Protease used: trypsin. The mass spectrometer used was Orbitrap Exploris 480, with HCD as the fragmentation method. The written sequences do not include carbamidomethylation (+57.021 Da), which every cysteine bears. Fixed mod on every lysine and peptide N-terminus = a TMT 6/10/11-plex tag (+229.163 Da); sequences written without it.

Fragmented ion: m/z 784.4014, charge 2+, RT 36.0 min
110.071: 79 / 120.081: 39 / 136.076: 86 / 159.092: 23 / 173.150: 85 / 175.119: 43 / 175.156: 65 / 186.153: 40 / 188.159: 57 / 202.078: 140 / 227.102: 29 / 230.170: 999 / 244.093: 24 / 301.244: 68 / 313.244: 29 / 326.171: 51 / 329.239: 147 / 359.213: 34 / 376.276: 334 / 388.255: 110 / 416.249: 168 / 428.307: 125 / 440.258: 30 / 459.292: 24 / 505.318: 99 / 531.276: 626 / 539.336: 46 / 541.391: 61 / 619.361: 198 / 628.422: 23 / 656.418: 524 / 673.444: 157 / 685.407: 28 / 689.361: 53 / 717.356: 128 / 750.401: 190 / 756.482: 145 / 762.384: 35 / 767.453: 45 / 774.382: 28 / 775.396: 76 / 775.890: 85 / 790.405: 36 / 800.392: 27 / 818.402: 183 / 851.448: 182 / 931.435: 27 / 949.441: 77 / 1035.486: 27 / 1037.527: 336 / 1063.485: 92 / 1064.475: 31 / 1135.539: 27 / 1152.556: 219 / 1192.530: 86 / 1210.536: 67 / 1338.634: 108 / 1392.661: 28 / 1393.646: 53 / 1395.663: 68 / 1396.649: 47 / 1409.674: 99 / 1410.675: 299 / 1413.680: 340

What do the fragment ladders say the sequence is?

The precursor ion at m/z 784.4014 carries charge 2+, so its neutral mass is 1566.788 Da.

For the y series, read from the C-terminus and start from water plus a proton (19.018):
y1 376.276: +357.258 = K(+229.16)
y2 505.318: +129.042 = E
y3 619.361: +114.043 = N
y4 750.401: +131.040 = M
y5 851.448: +101.047 = T
y6 1037.527: +186.079 = W
y7 1152.556: +115.029 = D
Difference between MH+ and the last y ion: 415.24 = W with the terminal +229.16

Start at 1.007 (a proton) and follow the b series from the N-terminus:
b1 416.249: +415.242 = W with the terminal +229.16
b2 531.276: +115.027 = D
b3 717.356: +186.080 = W
b4 818.402: +101.046 = T
b5 949.441: +131.039 = M
b6 1063.485: +114.044 = N
b7 1192.530: +129.045 = E
The last b ion falls 357.25 short of MH+ minus water, which corresponds to K(+229.16)

Sequence matched: WDWTMNEK (theoretical mass 1566.791 Da).

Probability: 99%
Fragment matches:
ion	m/z
imm W	159.092
tag ion	230.170
NE internal	244.093
y1+	376.276
a1+	388.255
b1+	416.249
y2+	505.318
b2+	531.276
y3+	619.361
a3+	689.361
b3+	717.356
y4+	750.401
precursor-H2O++	775.396
precursor-NH3++	775.890
a4+	790.405
b4-H2O+	800.392
b4+	818.402
y5+	851.448
b5-H2O+	931.435
b5+	949.441
a6+	1035.486
y6+	1037.527
b6+	1063.485
y7-NH3+	1135.539
y7+	1152.556
b7+	1192.530